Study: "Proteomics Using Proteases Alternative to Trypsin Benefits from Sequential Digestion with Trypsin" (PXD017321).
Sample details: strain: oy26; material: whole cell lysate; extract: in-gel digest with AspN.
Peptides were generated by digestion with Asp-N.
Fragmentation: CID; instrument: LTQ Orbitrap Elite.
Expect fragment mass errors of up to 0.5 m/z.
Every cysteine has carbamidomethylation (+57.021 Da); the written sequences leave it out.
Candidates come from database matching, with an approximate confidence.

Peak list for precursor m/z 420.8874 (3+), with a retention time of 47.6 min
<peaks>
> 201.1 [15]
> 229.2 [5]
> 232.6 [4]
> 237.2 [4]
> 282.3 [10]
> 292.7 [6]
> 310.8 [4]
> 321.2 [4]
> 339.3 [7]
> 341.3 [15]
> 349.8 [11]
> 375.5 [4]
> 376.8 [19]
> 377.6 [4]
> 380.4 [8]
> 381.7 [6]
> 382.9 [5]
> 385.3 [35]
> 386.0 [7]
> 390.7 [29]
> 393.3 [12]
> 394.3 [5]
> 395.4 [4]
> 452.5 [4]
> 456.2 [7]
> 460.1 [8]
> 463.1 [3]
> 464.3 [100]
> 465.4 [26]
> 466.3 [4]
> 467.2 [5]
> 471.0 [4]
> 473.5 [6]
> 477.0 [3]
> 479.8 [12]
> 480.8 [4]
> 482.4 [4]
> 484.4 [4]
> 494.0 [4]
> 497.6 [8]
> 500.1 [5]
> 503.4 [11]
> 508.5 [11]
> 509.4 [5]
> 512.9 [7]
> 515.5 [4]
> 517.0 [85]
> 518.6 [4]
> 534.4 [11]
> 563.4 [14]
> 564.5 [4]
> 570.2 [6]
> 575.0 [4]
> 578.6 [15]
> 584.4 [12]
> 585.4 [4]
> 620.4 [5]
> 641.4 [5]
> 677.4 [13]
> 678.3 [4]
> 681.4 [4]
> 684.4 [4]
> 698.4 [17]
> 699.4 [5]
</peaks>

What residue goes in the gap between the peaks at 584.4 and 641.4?
Gap of 57.0 observed, consistent with residue mass 57.0 for glycine (G).

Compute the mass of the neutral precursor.
1259.640 Da [(m/z − 1.00728) × 3].

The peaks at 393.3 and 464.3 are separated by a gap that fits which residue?
Spacing 71.0 -> alanine (A), residue mass 71.0.

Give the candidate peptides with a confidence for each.
DIRAQGGVARMS, probability 0.99

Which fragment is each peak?
201.1 a2, 229.2 b2, 237.2 y2, 282.3 y5(2+), 310.8 y6(2+), 349.8 b7(2+), 385.3 b3, 393.3 y3, 464.3 y4, 465.4 y4 isotope, 517.0 y10(2+), 563.4 y5, 564.5 y5 isotope, 578.6 b11(2+), 584.4 b5, 585.4 b5 isotope, 620.4 y6, 641.4 b6, 677.4 y7, 678.3 y7 isotope, 698.4 b7, 699.4 b7 isotope

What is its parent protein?
Probable pyridoxal 5'-phosphate synthase subunit PDX1 (snz1, O14027), residues 53 to 64.

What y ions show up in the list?
y2, y3, y4, y5, y6, y7 and y10.